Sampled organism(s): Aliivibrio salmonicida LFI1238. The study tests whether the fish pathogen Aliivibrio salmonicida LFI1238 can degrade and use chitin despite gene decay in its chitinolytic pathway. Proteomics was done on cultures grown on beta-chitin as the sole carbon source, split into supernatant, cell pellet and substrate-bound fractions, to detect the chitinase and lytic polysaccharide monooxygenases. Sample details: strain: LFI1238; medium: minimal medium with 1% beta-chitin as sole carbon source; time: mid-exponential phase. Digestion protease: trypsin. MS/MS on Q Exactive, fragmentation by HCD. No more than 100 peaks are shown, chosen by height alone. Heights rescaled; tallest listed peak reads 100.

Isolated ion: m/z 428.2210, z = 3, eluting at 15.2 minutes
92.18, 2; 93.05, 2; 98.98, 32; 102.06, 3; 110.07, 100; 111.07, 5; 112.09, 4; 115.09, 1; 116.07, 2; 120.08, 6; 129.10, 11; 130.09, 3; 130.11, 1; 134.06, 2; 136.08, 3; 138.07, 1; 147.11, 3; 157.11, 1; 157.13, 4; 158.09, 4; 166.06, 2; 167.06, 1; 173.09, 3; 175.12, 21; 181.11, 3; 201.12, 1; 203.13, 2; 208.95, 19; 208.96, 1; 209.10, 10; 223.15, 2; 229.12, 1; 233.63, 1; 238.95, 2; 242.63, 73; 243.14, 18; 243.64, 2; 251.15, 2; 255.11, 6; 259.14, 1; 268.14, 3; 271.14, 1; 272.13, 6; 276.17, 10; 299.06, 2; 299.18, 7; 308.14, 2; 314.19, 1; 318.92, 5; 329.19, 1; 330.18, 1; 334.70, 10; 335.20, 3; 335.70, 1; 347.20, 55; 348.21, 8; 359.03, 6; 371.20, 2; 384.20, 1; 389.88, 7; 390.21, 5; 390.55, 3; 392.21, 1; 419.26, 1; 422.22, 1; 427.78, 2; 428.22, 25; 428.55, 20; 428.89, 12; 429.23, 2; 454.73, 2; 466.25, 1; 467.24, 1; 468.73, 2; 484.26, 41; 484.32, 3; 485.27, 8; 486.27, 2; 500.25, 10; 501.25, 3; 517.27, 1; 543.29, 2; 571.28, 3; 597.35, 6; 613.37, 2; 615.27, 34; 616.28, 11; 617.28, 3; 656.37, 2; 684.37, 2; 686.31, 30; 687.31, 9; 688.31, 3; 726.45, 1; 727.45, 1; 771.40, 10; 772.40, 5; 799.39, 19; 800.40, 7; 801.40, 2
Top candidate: DRVEDALHATR [high, 99%]
Mods: none | Precursor mass error: -1.1 ppm | Share of listed intensity explained: 82% | Bonds covered: 10 of 10 | Source protein: Chaperonin GroEL (groL1, B6ENX0) | Taxon: Aliivibrio salmonicida | Neutral mass: 1281.641 Da | Residues whose order the peaks leave open: none
Fragment assignments: 102.06 immonium E | 110.07 immonium H | 111.07 immonium H isotope | 112.09 immonium R-NH3 | 157.11 y1-H2O | 158.09 y1-NH3 | 173.09 AT internal | 175.12 y1 | 181.11 HA-CO internal | 201.12 VE-CO internal | 209.10 HA internal | 223.15 LH-CO internal | 229.12 VE internal | 233.63 y4-H2O++ | 242.63 y4++ | 243.14 y4++ isotope | 243.64 y4++ 2nd isotope | 251.15 LH internal | 255.11 b2-NH3 | 259.14 y2-NH3 | 272.13 b2 | 276.17 y2 | 299.18 y5++ | 308.14 b5++ | 329.19 y3-H2O | 330.18 y3-NH3 | 334.70 y6++ | 335.20 y6++ isotope | 335.70 y6++ 2nd isotope | 347.20 y3 | 348.21 y3 isotope | 371.20 b3 | 389.88 y10+++ | 390.21 y10+++ isotope | 390.55 y10+++ 2nd isotope | 392.21 y7++ | 422.22 prec-H2O+++ | 428.22 prec+++ | 428.55 prec+++ isotope | 428.89 prec+++ 2nd isotope | 429.23 prec+++ 3rd isotope | 466.25 y4-H2O | 467.24 y4-NH3 | 468.73 b8++ | 484.26 y4 | 485.27 y4 isotope | 486.27 y4 2nd isotope | 500.25 b4 | 501.25 b4 isotope | 597.35 y5 | 615.27 b5 | 616.28 b5 isotope | 617.28 b5 2nd isotope | 686.31 b6 | 687.31 b6 isotope | 688.31 b6 2nd isotope | 771.40 a7 | 772.40 a7 isotope | 799.39 b7 | 800.40 b7 isotope | 801.40 b7 2nd isotope